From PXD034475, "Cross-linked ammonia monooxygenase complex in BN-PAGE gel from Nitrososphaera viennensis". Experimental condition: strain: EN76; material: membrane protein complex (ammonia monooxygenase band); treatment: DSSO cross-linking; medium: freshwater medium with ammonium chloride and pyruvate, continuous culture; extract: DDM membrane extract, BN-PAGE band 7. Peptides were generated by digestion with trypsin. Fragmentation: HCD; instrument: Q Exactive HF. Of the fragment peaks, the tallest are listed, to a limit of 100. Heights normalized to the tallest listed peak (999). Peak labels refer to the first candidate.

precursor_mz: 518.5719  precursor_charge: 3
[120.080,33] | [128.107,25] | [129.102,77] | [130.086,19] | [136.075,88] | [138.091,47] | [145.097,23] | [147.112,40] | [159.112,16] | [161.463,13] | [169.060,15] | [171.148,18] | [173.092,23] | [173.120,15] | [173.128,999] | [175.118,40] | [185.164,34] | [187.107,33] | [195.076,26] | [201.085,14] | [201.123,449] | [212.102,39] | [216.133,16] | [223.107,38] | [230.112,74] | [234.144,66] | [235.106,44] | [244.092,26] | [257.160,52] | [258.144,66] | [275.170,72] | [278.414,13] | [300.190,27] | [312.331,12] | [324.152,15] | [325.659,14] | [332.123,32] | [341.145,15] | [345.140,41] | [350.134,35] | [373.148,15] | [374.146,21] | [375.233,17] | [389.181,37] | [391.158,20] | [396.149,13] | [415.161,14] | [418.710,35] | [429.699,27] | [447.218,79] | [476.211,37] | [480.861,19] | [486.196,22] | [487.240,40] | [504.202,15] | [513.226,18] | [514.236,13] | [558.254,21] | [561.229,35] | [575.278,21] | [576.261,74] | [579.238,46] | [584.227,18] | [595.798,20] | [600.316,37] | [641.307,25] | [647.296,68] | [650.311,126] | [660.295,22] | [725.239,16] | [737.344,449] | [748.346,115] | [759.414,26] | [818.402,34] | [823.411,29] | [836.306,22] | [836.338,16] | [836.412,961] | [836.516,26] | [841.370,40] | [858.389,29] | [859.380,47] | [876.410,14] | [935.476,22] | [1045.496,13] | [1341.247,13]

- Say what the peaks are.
  120.080 is imm(F); 129.102 is y1-H2O; 130.086 is y1-NH3; 138.091 is y2 2+; 147.112 is y1; 212.102 is b2-H2O; 230.112 is b2; 257.160 is y2-H2O; 258.144 is y2-NH3; 275.170 is y2; 324.152 is y6 2+; 345.140 is b3; 429.699 is y8-H2O 2+; 447.218 is y4; 558.254 is y5-H2O; 561.229 is b5-H2O; 576.261 is y5; 579.238 is b5; 647.296 is y6; 660.295 is b6-H2O; 748.346 is y7; 858.389 is y8-H2O; 859.380 is y8-NH3; 876.410 is y8

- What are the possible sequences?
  {"TQDFSVQTAEGDQK": 0.99}